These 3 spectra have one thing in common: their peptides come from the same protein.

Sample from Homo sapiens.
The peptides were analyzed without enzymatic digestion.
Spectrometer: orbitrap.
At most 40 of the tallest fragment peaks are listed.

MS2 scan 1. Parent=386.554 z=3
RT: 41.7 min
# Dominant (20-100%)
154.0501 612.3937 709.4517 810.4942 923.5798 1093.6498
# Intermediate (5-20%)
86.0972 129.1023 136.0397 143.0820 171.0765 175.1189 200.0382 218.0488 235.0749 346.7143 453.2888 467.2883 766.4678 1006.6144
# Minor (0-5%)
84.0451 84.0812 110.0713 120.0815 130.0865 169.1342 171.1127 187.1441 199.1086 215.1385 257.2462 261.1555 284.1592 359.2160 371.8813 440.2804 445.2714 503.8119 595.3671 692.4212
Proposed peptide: SM[Oxidation]LTPPIARR
Confidence in the match: secure, 99%
Annotation: {"86.0972": "imm(L/I)", "171.0765": "b2-CH4SO", "171.1127": "int(TP-CO)", "175.1189": "y1", "187.1441": "int(LT-CO)", "199.1086": "int(TP)", "215.1385": "int(LT)", "235.0749": "b2", "284.1592": "b3-CH4SO", "346.7143": "y6-NH3 2+", "453.2888": "y8-H2O 2+", "595.3671": "y5-NH3", "612.3937": "y5", "692.4212": "y6-NH3", "709.4517": "y6", "810.4942": "y7", "923.5798": "y8", "1006.6144": "y9-CH4SO"}

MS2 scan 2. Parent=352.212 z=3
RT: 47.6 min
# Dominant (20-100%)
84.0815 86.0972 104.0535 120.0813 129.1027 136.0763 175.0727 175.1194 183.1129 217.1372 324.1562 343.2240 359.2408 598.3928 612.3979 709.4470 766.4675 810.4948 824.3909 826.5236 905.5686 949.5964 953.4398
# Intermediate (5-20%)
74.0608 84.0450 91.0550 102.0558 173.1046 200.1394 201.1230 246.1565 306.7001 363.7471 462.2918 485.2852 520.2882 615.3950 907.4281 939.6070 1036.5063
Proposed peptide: MLTPPIARR
Confidence in the match: secure, 98%
Annotation: {"74.0608": "imm(T)", "86.0972": "imm(L/I)", "104.0535": "imm(M)", "175.1194": "y1", "217.1372": "a2", "306.7001": "y5 2+", "462.2918": "y8 2+", "612.3979": "y5", "709.4470": "y6", "810.4948": "y7", "905.5686": "y8-H2O"}

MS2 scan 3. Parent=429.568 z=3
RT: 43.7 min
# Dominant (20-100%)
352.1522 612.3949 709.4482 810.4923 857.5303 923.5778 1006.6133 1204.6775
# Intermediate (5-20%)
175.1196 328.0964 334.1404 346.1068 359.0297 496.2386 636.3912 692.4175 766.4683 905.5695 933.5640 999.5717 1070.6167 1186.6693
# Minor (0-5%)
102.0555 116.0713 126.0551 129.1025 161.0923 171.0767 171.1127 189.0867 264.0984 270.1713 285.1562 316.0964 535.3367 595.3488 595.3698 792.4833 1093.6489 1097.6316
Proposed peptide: ESM[Oxidation]LTPPIARR
Confidence in the match: secure, 99%
Annotation: {"102.0555": "a1", "175.1196": "y1", "189.0867": "a2", "346.1068": "b3-H2O", "535.3367": "int(PPIAR)", "595.3698": "y5-NH3", "612.3949": "y5", "692.4175": "y6-NH3", "709.4482": "y6", "792.4833": "y7-H2O", "810.4923": "y7", "905.5695": "y8-H2O", "923.5778": "y8", "1006.6133": "y9-CH4SO", "1070.6167": "y9", "1093.6489": "y10-CH4SO"}

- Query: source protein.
  Fanconi anemia group D2 protein (FANCD2, Q9BXW9).

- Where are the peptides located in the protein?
  ESMLTPPIARR (977-987), SMLTPPIARR (978-987), MLTPPIARR (979-987).

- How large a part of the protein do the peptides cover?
  11 of 1451 residues, which is 1%.